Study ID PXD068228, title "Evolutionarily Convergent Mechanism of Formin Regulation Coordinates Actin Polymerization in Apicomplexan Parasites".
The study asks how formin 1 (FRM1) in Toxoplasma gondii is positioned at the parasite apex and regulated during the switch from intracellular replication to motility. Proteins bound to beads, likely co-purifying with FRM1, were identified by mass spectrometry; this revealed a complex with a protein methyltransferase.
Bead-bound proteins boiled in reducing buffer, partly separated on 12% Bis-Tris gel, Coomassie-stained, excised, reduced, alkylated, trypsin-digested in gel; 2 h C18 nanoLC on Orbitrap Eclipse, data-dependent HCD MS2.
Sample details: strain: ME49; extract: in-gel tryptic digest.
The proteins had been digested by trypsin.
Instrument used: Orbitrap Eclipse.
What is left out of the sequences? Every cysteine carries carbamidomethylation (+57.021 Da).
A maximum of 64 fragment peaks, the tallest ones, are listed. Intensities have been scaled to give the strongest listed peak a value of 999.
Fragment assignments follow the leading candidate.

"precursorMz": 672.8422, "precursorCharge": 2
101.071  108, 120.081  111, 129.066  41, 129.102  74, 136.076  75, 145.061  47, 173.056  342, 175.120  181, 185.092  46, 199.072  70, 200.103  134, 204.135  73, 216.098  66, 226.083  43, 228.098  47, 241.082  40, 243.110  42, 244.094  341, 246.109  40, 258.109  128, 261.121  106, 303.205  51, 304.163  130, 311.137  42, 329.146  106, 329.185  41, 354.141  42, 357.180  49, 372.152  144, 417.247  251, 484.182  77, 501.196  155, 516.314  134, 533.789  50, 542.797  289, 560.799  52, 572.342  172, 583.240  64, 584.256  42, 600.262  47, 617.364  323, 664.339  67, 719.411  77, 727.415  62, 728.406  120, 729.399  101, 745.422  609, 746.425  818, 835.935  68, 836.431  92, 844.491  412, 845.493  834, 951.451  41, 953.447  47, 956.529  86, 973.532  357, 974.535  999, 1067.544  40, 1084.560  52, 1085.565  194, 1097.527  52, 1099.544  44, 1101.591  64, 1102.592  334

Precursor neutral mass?
1343.670 Da, which is the difference m/z − 1.00728 multiplied by 2.

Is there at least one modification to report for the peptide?
No, there is none to report.

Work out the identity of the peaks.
{"175.120": "y1", "304.163": "y2", "417.247": "y3", "516.314": "y4", "617.364": "y5", "745.422": "y6", "844.491": "y7", "973.532": "y8", "1101.591": "y9", "173.056": "b2", "244.094": "b3", "372.152": "b4", "501.196": "b5", "600.262": "b6", "727.415": "y6-H2O", "1084.560": "y9-NH3", "226.083": "b3-H2O", "354.141": "b4-H2O", "583.240": "b6-NH3", "145.061": "a2", "216.098": "a3", "129.066": "GA internal", "200.103": "AQ internal", "258.109": "QE internal", "311.137": "AQE-H2O internal", "329.146": "AQE internal", "329.185": "VQT internal", "357.180": "QEV internal", "101.071": "imm(Q)"}

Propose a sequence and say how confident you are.
- DGAQEVQTVIER (high, 99%)